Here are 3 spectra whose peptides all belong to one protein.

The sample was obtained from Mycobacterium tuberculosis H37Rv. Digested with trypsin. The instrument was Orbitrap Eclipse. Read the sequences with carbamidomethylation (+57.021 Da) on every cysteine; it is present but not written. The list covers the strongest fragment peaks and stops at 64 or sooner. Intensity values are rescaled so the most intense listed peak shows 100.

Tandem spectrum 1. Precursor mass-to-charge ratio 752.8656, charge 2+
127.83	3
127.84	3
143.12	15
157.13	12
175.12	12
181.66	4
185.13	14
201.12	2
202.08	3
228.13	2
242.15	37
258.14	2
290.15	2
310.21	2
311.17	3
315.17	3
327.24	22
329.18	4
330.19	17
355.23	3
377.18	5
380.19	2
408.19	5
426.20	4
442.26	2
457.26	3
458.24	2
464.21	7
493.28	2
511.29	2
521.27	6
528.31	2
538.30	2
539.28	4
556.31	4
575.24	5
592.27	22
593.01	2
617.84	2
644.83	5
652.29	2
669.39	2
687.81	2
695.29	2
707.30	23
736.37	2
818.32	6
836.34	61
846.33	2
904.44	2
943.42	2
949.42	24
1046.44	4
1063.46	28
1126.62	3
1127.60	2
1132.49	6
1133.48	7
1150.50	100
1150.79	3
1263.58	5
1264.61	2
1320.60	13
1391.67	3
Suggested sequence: LAGISNIEDQSSDR
Confidence: 99%
Also possible: -
Annotation:
127.83	3	unassigned
127.84	3	unassigned
143.12	15	unassigned
157.13	12	a2+
175.12	12	y1+
181.66	4	unassigned
185.13	14	b2+
201.12	2	int IS
202.08	3	int SN
228.13	2	int NI
242.15	37	b3+
258.14	2	int GIS
290.15	2	y2+
310.21	2	unassigned
311.17	3	unassigned
315.17	3	unassigned
327.24	22	a4+
329.18	4	int AGIS
330.19	17	unassigned
355.23	3	b4+
377.18	5	y3+
380.19	2	unassigned
408.19	5	unassigned
426.20	4	unassigned
442.26	2	b5+
457.26	3	unassigned
458.24	2	unassigned
464.21	7	y4+
493.28	2	unassigned
511.29	2	unassigned
521.27	6	unassigned
528.31	2	a6+
538.30	2	b6-H2O+
539.28	4	b6-NH3+
556.31	4	b6+
575.24	5	y5-NH3+
592.27	22	y5+
593.01	2	unassigned
617.84	2	unassigned
644.83	5	unassigned
652.29	2	y12-NH3++
669.39	2	b7+
687.81	2	y13-NH3++
695.29	2	unassigned
707.30	23	y6+
736.37	2	unassigned
818.32	6	y7-H2O+
836.34	61	y7+
846.33	2	unassigned
904.44	2	unassigned
943.42	2	unassigned
949.42	24	y8+
1046.44	4	y9-NH3+
1063.46	28	y9+
1126.62	3	unassigned
1127.60	2	unassigned
1132.49	6	y10-H2O+
1133.48	7	y10-NH3+
1150.50	100	y10+
1150.79	3	unassigned
1263.58	5	y11+
1264.61	2	unassigned
1320.60	13	y12+
1391.67	3	unassigned

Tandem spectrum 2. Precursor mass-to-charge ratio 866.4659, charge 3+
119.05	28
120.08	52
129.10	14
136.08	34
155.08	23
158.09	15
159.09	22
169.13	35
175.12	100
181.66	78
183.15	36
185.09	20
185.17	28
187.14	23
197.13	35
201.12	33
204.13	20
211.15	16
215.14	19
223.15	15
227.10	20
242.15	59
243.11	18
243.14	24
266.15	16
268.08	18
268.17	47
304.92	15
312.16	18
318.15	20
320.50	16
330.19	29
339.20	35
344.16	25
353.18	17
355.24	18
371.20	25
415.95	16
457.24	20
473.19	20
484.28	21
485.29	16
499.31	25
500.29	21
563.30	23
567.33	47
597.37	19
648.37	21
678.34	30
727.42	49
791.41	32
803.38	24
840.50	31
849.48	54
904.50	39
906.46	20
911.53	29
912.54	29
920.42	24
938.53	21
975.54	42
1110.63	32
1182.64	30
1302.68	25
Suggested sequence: AGLIELLDIDEIQAQAILDM(ox)QLR
Confidence: 99%
Also possible: -
Annotation:
119.05	28	unassigned
120.08	52	unassigned
129.10	14	unassigned
136.08	34	unassigned
155.08	23	unassigned
158.09	15	y1-NH3+
159.09	22	unassigned
169.13	35	unassigned
175.12	100	y1+
181.66	78	unassigned
183.15	36	unassigned
185.09	20	unassigned
185.17	28	unassigned
187.14	23	unassigned
197.13	35	unassigned
201.12	33	unassigned
204.13	20	unassigned
211.15	16	unassigned
215.14	19	unassigned
223.15	15	unassigned
227.10	20	unassigned
242.15	59	b3+
243.11	18	unassigned
243.14	24	unassigned
266.15	16	unassigned
268.08	18	unassigned
268.17	47	unassigned
304.92	15	unassigned
312.16	18	unassigned
318.15	20	unassigned
320.50	16	unassigned
330.19	29	unassigned
339.20	35	unassigned
344.16	25	unassigned
353.18	17	unassigned
355.24	18	b4+
371.20	25	unassigned
415.95	16	unassigned
457.24	20	unassigned
473.19	20	int DIDE
484.28	21	b5+
485.29	16	unassigned
499.31	25	y4-CH4SO+
500.29	21	unassigned
563.30	23	y4+
567.33	47	unassigned
597.37	19	b6+
648.37	21	unassigned
678.34	30	y5+
727.42	49	y6-CH4SO+
791.41	32	y6+
803.38	24	unassigned
840.50	31	y7-CH4SO+
849.48	54	unassigned
904.50	39	y7+
906.46	20	unassigned
911.53	29	unassigned
912.54	29	unassigned
920.42	24	unassigned
938.53	21	unassigned
975.54	42	y8+
1110.63	32	y10-CH4SO+
1182.64	30	b11+
1302.68	25	y11+

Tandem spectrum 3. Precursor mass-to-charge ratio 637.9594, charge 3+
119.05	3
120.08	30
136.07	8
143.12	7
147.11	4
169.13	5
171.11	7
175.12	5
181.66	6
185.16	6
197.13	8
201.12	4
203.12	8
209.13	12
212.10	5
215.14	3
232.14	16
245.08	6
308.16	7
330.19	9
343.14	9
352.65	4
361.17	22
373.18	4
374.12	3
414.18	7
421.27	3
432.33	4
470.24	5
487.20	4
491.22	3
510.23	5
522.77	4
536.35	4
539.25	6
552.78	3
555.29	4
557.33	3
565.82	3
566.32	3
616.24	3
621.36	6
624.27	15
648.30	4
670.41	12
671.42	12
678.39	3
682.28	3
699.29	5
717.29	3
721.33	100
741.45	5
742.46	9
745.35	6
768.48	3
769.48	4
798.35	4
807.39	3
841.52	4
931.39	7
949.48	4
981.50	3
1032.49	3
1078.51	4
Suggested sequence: EIDEETVDFIPNYDGR
Confidence: 99%
Also possible: -
Annotation:
119.05	3	unassigned
120.08	30	F immonium
136.07	8	Y immonium
143.12	7	unassigned
147.11	4	unassigned
169.13	5	unassigned
171.11	7	unassigned
175.12	5	y1+
181.66	6	unassigned
185.16	6	unassigned
197.13	8	unassigned
201.12	4	int TV
203.12	8	unassigned
209.13	12	unassigned
212.10	5	int PN
215.14	3	a2+
232.14	16	y2+
245.08	6	int DE
308.16	7	unassigned
330.19	9	unassigned
343.14	9	unassigned
352.65	4	y6-NH3++
361.17	22	y6++
373.18	4	unassigned
374.12	3	int DEE
414.18	7	unassigned
421.27	3	unassigned
432.33	4	unassigned
470.24	5	unassigned
487.20	4	b4+
491.22	3	unassigned
510.23	5	y4+
522.77	4	unassigned
536.35	4	unassigned
539.25	6	unassigned
552.78	3	unassigned
555.29	4	unassigned
557.33	3	unassigned
565.82	3	unassigned
566.32	3	unassigned
616.24	3	b5+
621.36	6	unassigned
624.27	15	y5+
648.30	4	unassigned
670.41	12	unassigned
671.42	12	unassigned
678.39	3	unassigned
682.28	3	unassigned
699.29	5	b6-H2O+
717.29	3	b6+
721.33	100	y6+
741.45	5	unassigned
742.46	9	unassigned
745.35	6	unassigned
768.48	3	unassigned
769.48	4	unassigned
798.35	4	b7-H2O+
807.39	3	unassigned
841.52	4	unassigned
931.39	7	b8+
949.48	4	unassigned
981.50	3	unassigned
1032.49	3	unassigned
1078.51	4	unassigned

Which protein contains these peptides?
DNA gyrase subunit A (gyrA, P9WG47).

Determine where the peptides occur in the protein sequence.
EIDEETVDFIPNYDGR (144-159), LAGISNIEDQSSDR (296-309), AGLIELLDIDEIQAQAILDMQLR (419-441).

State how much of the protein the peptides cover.
In residues: 53 of 838, or 6%.